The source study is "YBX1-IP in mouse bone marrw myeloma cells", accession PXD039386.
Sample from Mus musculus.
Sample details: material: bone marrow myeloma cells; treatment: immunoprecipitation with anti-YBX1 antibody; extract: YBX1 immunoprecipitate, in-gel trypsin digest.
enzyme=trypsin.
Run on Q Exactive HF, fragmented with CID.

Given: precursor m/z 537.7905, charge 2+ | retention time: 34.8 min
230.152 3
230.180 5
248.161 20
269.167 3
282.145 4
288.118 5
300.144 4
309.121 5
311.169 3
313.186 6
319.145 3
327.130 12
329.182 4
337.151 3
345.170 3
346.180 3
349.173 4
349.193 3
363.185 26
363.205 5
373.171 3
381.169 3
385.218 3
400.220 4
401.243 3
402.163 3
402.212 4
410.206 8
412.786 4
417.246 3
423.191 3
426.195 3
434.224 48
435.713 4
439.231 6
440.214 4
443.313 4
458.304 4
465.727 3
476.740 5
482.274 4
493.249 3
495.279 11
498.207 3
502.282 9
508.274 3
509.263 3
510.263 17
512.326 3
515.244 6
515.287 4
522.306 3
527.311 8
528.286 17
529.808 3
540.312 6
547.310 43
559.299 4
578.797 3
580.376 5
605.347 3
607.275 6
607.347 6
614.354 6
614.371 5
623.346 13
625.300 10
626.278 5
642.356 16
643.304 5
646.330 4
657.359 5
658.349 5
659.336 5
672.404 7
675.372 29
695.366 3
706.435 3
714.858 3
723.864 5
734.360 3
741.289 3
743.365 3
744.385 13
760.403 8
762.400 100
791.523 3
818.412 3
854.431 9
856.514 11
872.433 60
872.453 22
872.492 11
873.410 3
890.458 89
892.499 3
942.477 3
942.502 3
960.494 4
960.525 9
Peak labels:
ion	m/z
y2 +TK	248.161
y3 +D	363.185
y4 +A	434.224
y5 +L	547.310
y6 +Q	675.372
y7 +S	762.400
y8 +Q	890.458
y9++ +L	502.282
b3 +ALQ	313.186
b4 +S	400.220
b5 +Q	528.286
y2-H2O	230.152
y6-H2O	657.359
y6-NH3	658.349
y6-H2O++	329.182
y7-H2O	744.385
y8-H2O	872.453
b5-H2O	510.263
b6-H2O	623.346
b7-NH3	695.366
int ADT	288.118
Likeliest peptide: ALQSQLADTK 99%
PTMs: none; Chemical formula: C45H79N13O17; Monoisotopic mass: 1073.5717 Da; Precursor mass error: -4.9 ppm; Intensity explained: 53%; Residues the ladder does not order: T9-K10